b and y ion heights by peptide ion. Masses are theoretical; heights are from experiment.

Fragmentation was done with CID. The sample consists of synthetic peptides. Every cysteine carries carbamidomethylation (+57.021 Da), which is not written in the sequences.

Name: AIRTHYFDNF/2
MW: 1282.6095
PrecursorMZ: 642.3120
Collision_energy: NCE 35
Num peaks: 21
280.13 13 y2
341.23 10 b3
371.70 11 b6^2
395.16 8 y3
442.28 7 b4
445.24 15 b7^2
472.20 1 y7^2
502.75 68 b8^2
542.22 23 y4
550.25 9 y8^2
559.77 100 b9^2
579.34 58 b5
606.79 11 y9^2
705.29 15 y5
742.40 63 b6
842.35 10 y6
889.47 45 b7
943.39 12 y7
1004.49 35 b8
1099.50 6 y8
1118.54 2 b9

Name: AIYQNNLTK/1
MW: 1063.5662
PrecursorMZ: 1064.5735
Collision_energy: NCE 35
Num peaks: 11
361.24 2 y3
475.29 23 y4
476.25 4 b4
589.33 41 y5
590.29 13 b5
704.34 23 b6
717.39 26 y6
817.42 39 b7
880.45 100 y7
918.47 19 b8
993.54 3 y8

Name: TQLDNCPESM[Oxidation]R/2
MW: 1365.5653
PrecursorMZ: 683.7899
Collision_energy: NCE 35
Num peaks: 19
230.11 23 b2
322.15 4 y2
343.20 12 b3
409.19 17 y3
455.18 2 y7^2
458.22 10 b4
538.23 5 y4
569.24 29 y9^2
572.27 17 b5
633.27 6 y10^2
635.28 100 y5
732.30 31 b6
795.31 37 y6
909.36 32 y7
958.39 7 b8
1024.38 47 y8
1045.43 2 b9
1137.47 69 y9
1192.46 5 b10

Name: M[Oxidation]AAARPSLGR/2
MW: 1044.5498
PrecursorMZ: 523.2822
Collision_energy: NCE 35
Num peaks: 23
175.12 25 y1
219.08 22 b2
232.14 18 y2
265.16 2 y5^2
290.12 31 b3
343.21 6 y6^2
345.22 8 y3
361.15 14 b4
378.73 14 y7^2
414.25 26 y8^2
432.26 6 y4
436.23 21 b9^2
449.76 41 y9^2
517.26 80 b5
529.31 100 y5
614.31 2 b6
685.41 14 y6
701.34 8 b7
756.45 5 y7
814.42 25 b8
827.48 4 y8
871.45 51 b9
898.52 6 y9

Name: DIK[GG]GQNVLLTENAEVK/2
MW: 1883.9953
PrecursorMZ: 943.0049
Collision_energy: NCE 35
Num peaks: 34
375.22 4 y3
446.26 10 y4
471.26 45 b3
528.28 7 b4
548.31 1 b9^2
558.32 1 y10^2
560.30 21 y5
598.84 1 b10^2
656.34 12 b5
679.37 3 y12^2
689.35 32 y6
707.88 4 y13^2
720.38 2 b12^2
755.90 10 b13^2
770.38 10 b6
790.39 100 y7
820.42 25 b14^2
828.95 72 y14^2
869.45 41 b7
885.49 58 y15^2
903.48 77 y8
982.53 31 b8
1016.56 92 y9
1095.62 50 b9
1115.63 22 y10
1196.66 16 b10
1229.67 30 y11
1325.71 10 b11
1357.73 9 y12
1414.75 84 y13
1439.75 4 b12
1510.79 4 b13
1639.83 7 b14
1738.90 6 b15

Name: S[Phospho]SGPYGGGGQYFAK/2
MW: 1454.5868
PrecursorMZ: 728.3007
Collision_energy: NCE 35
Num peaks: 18
218.15 1 y2
365.22 6 y3
524.25 1 y10^2
528.28 9 y4
572.77 100 y11^2
601.29 30 y12^2
656.34 4 y5
686.22 2 b7
713.36 13 y6
770.38 16 y7
827.40 28 y8
884.43 29 y9
928.32 2 b10
1047.49 1 y10
1091.38 3 b11
1144.54 6 y11
1238.45 2 b12
1309.49 2 b13

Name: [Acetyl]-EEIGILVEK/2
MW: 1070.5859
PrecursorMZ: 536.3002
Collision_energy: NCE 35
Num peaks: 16
276.16 3 y2
301.10 4 b2
375.22 6 y3
386.25 6 y7^2
414.19 8 b3
450.77 100 y8^2
471.21 9 b4
488.31 10 y4
584.29 6 b5
601.39 4 y5
658.41 20 y6
697.38 6 b6
771.50 5 y7
796.45 3 b7
900.54 3 y8
925.49 5 b8